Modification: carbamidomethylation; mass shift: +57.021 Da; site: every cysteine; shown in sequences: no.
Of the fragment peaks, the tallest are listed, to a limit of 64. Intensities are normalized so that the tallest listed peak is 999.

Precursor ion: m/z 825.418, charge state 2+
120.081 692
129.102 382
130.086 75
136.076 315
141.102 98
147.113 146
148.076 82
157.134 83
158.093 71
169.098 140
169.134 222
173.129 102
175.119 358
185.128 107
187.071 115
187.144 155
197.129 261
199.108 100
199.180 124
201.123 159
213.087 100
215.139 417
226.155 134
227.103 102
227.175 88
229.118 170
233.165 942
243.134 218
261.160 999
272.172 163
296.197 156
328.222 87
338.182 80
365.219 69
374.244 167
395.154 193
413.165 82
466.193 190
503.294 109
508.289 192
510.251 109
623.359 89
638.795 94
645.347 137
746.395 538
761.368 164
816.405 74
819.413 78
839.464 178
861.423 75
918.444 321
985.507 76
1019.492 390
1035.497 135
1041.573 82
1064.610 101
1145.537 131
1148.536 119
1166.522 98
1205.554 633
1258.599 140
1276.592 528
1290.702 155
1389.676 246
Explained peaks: y(1) at 175.12; y(2) at 338.18; y(4) at 508.29; y(5) at 645.35; y(6) at 746.40; y(7) at 861.42; y(8) at 918.44; y(9) at 1019.49; y(9)^2 at 510.25; y(10) at 1148.54; y(11) at 1205.55; y(12) at 1276.59; y(12)^2 at 638.80; y(13) at 1389.68; b(2) at 261.16; b(3) at 374.24; y(1)-NH3 at 158.09; a(2) at 233.17; prec-H2O^2 at 816.41; internal LA-CO at 157.13; internal LA at 185.13; internal GE at 187.07; internal LL-CO at 199.18; internal LL at 227.18; immonium F at 120.08; immonium Y at 136.08
Rank 1: FLLAGETGDTHGLYR - very strong, 99%
Elemental formula: C74H112N20O23
Monoisotopic mass: 1648.8209 Da
Share of listed intensity explained: 58%
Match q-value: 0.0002

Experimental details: Digestion was done with trypsin. Analysis was carried out on Q Exactive.